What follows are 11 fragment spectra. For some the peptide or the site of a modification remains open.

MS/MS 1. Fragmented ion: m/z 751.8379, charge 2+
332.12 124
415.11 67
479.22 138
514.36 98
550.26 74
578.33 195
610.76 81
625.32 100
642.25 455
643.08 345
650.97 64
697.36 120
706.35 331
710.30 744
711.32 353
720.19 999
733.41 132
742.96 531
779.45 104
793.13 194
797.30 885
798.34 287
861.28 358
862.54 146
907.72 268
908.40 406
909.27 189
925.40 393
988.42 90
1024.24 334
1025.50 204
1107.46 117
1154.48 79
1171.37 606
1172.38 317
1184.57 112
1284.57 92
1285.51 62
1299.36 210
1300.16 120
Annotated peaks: 710.30 (y6) | 797.30 (y7) | 925.40 (y8) | 650.97 (y11^2+) | 479.22 (b4) | 578.33 (b5) | 706.35 (b6) | 1184.57 (b10) | 908.40 (y8-NH3) | 550.26 (a5) | 742.96 (p-H2O^2+) | 711.32 (y6 iso1) | 798.34 (y7 iso1) | 909.27 (y8-NH3 iso1)
Suggested sequence: MAIM[+31.9898]VQSPM[+15.9949]FDGK 65%; alternatively M[+31.9898]AIMVQSPM[+15.9949]FDGK 20%
The fragments leave the site open.

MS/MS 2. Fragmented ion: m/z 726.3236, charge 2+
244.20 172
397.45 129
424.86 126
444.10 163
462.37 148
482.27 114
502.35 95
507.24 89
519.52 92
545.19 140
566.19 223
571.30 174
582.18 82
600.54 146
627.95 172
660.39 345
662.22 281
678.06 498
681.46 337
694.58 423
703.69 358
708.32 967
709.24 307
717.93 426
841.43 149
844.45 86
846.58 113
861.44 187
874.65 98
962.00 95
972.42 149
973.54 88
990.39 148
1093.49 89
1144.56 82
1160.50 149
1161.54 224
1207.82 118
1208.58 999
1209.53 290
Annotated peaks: 244.20 (y2) | 861.44 (y7) | 990.39 (y8) | 1160.50 (y10) | 462.37 (b4) | 1093.49 (b9) | 1208.58 (b10) | 844.45 (y7-NH3) | 972.42 (y8-H2O) | 444.10 (b4-H2O) | 973.54 (y8-H2O iso1) | 1209.53 (b10 iso1)
Suggested sequence: M[+31.9898]KGLEEPEM[+15.9949]DPK 35%

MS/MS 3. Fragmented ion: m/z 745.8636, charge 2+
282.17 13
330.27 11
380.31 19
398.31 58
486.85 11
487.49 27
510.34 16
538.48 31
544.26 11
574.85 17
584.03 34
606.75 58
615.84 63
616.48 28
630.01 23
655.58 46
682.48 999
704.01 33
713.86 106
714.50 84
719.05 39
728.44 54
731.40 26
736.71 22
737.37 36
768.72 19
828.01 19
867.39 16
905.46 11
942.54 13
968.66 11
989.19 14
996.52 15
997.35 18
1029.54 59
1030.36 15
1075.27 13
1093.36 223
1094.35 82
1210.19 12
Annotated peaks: 538.48 (y4) | 1093.36 (y9) | 615.84 (y10^2+) | 398.31 (b3) | 1094.35 (y9 iso1)
Suggested sequence: FLHPEVTETM[+15.9949]E[+14.0157]K 55%; alternatively FLHPEVTE[+14.0157]TM[+15.9949]EK 15%; alternatively FLHPE[+14.0157]VTETM[+15.9949]EK 15%
The fragments leave the site open.

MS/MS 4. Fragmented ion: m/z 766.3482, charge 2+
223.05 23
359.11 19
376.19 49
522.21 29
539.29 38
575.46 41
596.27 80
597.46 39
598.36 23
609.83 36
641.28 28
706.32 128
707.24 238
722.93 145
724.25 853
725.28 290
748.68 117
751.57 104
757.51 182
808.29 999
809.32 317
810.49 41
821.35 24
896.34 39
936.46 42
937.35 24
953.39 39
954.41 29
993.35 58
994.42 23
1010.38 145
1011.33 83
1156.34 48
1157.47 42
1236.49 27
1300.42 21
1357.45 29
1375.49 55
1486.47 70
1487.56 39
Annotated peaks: nothing assigned
Suggested sequence: no reliable match

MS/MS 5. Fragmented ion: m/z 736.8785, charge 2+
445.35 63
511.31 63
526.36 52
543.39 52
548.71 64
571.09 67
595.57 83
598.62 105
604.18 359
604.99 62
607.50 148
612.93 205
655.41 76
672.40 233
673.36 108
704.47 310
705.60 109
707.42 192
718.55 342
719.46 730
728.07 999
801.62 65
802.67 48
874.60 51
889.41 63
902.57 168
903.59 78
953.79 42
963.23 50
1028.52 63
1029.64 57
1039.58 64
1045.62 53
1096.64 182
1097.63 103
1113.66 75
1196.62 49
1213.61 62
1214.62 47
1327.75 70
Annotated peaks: 445.35 (y4) | 801.62 (y7) | 902.57 (y8) | 1039.58 (y9) | 1096.64 (y10) | 612.93 (y11^2+) | 672.40 (b6) | 1028.52 (b9) | 1213.61 (b11) | 607.50 (b11^2+) | 526.36 (y5-H2O) | 511.31 (y9-H2O^2+) | 655.41 (b6-NH3) | 1196.62 (b11-NH3) | 543.39 (a5) | 728.07 (p-H2O^2+) | 673.36 (b6 iso1) | 903.59 (y8 iso1) | 1097.63 (y10 iso1) | 1214.62 (b11 iso1)
Suggested sequence: TFQGHTNE[+14.0157]VNAIK 70%

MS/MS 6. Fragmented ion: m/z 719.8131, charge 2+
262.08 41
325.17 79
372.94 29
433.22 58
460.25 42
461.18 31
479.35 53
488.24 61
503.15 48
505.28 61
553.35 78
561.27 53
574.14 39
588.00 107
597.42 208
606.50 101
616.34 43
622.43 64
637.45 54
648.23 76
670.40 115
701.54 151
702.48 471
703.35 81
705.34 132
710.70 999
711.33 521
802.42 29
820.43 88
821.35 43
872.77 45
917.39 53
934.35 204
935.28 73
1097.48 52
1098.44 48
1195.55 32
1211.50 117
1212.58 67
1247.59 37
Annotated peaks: 433.22 (y3) | 561.27 (y4) | 648.23 (y5) | 705.34 (y6) | 820.43 (y7) | 934.35 (y8) | 1097.48 (y9) | 1211.50 (y10) | 606.50 (y10^2+) | 505.28 (b4) | 802.42 (y7-H2O) | 917.39 (y8-NH3) | 597.42 (y10-H2O^2+) | 325.17 (b3-NH3) | 488.24 (b4-NH3) | 1247.59 (b11-NH3) | 710.70 (p-H2O^2+) | 821.35 (y7 iso1) | 935.28 (y8 iso1) | 1212.58 (y10 iso1)
Suggested sequence: QVNYNDGSQE[+14.0157]DR 75%; alternatively QVNYNDGSQED[+14.0157]R 10%
The fragments leave the site open.

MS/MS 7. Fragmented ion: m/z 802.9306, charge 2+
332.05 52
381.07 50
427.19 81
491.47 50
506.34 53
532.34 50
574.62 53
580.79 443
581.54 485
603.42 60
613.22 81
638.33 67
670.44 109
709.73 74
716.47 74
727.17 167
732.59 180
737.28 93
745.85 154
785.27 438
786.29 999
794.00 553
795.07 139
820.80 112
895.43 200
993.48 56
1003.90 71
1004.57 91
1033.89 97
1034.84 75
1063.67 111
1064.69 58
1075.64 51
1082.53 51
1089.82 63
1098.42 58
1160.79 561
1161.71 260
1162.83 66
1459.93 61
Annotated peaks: nothing assigned
Suggested sequence: no confident match

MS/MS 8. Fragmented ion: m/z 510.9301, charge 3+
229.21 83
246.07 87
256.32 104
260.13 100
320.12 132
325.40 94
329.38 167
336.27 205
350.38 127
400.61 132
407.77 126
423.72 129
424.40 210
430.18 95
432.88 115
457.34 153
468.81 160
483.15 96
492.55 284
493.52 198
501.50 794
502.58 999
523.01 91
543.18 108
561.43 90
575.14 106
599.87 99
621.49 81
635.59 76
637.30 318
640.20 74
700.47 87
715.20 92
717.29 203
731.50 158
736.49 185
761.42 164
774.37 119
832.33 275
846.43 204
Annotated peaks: 561.43 (y5) | 717.29 (y7) | 832.33 (y8) | 229.21 (b4^2+) | 350.38 (b6^2+ or y7-H2O^2+) | 407.77 (b7^2+ or y8-H2O^2+) | 457.34 (b4 or y9-H2O^2+) | 543.18 (b10^2+ or y5-H2O)
Suggested sequence: RKGDE[+14.0157]VDGVDEVAK 30%

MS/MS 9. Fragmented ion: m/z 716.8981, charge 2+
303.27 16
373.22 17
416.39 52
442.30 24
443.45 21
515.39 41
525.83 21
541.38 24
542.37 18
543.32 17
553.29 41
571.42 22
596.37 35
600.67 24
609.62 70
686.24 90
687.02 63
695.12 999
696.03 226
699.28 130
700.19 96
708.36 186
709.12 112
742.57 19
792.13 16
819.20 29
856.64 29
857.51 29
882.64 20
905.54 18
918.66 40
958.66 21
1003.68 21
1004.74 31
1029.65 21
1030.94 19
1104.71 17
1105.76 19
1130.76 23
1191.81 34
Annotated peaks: 303.27 (y2) | 416.39 (y3) | 515.39 (y4) | 856.64 (y7) | 1003.68 (y8) | 1191.81 (y10) | 918.66 (b8) | 1130.76 (b10)
Suggested sequence: [+26.0157]-TNSTFNQVVLKR 85%

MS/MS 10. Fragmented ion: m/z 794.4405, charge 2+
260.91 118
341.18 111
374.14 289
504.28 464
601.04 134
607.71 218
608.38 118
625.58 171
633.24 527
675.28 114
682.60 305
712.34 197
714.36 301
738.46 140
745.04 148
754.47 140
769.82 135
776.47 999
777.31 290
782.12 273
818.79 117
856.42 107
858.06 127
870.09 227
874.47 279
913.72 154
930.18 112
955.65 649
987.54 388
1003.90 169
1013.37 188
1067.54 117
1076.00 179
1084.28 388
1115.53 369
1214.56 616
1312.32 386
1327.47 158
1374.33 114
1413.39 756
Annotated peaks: 504.28 (y4) | 633.24 (y5) | 874.47 (y7) | 987.54 (y8) | 1115.53 (y9) | 1214.56 (y10) | 607.71 (y10^2+) | 1327.47 (y11) | 260.91 (b2) | 374.14 (b3) | 601.04 (b5) | 714.36 (b6) | 955.65 (b8) | 856.42 (y7-H2O) | 1067.54 (b9-NH3)
Suggested sequence: [+26.0157]-AYIVQLQIEDLTR 85%

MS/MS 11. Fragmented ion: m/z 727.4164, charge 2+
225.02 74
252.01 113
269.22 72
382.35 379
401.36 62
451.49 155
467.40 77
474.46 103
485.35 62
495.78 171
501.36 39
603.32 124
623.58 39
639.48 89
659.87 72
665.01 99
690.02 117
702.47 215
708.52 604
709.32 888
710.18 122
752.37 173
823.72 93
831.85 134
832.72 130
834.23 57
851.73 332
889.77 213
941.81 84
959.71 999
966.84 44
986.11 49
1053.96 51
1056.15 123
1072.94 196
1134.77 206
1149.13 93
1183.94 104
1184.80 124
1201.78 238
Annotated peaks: 401.36 (y3) | 603.32 (y5) | 702.47 (y6) | 831.85 (y7) | 959.71 (y8) | 1072.94 (y9) | 1201.78 (y10) | 382.35 (b3) | 623.58 (b5) | 752.37 (b6) | 851.73 (b7) | 966.84 (b8) | 1184.80 (y10-NH3) | 467.40 (a4) | 823.72 (a7)
Suggested sequence: [+26.0157]-LLELQEVDSLLR 90%

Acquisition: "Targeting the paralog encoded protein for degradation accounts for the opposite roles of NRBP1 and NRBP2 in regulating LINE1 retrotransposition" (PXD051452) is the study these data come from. Origin (species): Homo sapiens. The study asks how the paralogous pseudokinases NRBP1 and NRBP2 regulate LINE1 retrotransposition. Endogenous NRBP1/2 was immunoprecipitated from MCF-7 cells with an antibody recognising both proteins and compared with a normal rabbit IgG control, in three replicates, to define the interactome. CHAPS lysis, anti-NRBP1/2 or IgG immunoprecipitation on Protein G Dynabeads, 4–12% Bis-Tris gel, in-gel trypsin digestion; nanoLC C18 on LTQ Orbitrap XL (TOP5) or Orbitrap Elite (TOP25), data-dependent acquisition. The protease here was trypsin. The fragment scans are low resolution (about ±0.5 m/z).